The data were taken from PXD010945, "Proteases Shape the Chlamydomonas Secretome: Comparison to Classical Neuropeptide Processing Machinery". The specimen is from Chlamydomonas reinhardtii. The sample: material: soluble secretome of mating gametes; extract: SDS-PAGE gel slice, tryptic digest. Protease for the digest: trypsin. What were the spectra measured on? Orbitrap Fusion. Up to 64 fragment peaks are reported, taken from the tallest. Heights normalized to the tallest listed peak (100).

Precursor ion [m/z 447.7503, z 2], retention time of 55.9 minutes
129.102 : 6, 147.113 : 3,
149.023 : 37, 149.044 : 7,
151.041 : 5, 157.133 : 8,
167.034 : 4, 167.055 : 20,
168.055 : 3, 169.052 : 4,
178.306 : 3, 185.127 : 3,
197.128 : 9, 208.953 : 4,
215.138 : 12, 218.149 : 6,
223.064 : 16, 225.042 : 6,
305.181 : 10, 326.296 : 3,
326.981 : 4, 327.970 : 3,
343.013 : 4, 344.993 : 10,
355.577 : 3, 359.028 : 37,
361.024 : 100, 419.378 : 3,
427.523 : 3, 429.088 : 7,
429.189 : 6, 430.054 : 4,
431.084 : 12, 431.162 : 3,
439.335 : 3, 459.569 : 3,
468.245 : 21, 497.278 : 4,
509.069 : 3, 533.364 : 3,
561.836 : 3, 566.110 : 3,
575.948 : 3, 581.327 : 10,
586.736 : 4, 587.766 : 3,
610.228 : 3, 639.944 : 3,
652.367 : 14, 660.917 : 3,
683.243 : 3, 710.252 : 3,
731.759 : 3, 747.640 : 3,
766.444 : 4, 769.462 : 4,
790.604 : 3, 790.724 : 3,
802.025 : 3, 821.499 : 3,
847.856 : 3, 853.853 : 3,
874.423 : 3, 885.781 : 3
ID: ELALYSAK (99%)
Mods: none
Molecular formula: C41H67N9O13
Calculated mass: 893.4858 Da
Precursor mass error: +0.2 ppm
Backbone bonds with an ion: 6 of 7
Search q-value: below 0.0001
Protein: 14-3-3-like protein (erb14, Q7X7A7)
Protein positions: 8-15
Organism: Chlamydomonas reinhardtii
Precursor neutral mass: 893.486 Da
Order taken from the database: E1-L2
Ions assigned:
147.113 y1 +K
218.149 y2 +A
305.181 y3 +S
468.245 y4 +Y
581.327 y5 +L
652.367 y6 +A
129.102 y1-H2O
215.138 a2